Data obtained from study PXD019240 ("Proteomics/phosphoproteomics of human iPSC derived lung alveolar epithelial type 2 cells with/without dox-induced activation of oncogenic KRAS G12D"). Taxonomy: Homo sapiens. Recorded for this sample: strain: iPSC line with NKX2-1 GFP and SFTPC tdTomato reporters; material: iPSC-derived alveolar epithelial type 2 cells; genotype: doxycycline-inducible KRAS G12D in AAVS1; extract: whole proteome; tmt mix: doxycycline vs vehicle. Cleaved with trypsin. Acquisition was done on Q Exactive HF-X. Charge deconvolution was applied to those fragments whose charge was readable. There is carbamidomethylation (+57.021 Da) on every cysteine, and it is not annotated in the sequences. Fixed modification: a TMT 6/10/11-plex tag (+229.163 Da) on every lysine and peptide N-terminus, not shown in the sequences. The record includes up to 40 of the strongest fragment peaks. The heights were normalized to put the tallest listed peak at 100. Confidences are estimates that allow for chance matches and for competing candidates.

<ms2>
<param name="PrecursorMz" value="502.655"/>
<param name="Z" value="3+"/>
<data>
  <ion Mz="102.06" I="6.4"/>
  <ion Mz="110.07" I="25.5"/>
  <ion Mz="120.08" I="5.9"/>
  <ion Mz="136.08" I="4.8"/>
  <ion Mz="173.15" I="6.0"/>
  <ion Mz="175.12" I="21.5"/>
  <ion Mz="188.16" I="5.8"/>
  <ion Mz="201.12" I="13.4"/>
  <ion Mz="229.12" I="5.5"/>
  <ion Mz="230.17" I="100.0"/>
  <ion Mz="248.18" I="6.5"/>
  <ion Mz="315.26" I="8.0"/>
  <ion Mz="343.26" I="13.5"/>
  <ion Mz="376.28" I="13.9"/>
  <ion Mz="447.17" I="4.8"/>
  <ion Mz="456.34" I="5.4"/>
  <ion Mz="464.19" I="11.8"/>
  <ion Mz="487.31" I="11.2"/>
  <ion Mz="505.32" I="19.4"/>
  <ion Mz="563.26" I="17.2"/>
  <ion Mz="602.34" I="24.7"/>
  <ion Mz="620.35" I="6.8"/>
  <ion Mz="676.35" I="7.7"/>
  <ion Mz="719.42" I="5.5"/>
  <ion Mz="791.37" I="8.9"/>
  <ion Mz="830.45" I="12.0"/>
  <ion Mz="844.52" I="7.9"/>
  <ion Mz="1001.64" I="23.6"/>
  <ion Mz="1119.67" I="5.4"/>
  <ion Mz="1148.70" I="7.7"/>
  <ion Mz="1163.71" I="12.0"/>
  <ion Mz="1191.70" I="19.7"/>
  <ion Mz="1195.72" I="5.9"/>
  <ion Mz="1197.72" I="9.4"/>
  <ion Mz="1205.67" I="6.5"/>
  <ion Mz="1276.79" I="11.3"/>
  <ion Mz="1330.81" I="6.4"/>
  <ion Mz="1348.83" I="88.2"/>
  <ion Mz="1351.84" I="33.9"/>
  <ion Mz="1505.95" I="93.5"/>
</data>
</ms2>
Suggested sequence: LSKVDEK
Estimated confidence: secure
Runners-up: nothing close
Modified residues: only the fixed ones; Chemical formula: C59[13C]12H123N12[15N]3O19; Share of listed intensity explained: 48%; Backbone bonds with an ion: 5 of 6; Protein: Melanoma inhibitory activity protein 2 (MIA2, Q96PC5); Location: 1022-1028; Taxon: Homo sapiens; Neutral mass: 1504.943 Da
Marked peaks:
102.06,imm. E
230.17,whole tag
315.26,a1
343.26,b1
376.28,y1
487.31,y2-H2O
505.32,y2
602.34,y3-H2O
620.35,y3
719.42,y4
1001.64,b5
1163.71,y6
1505.95,precursor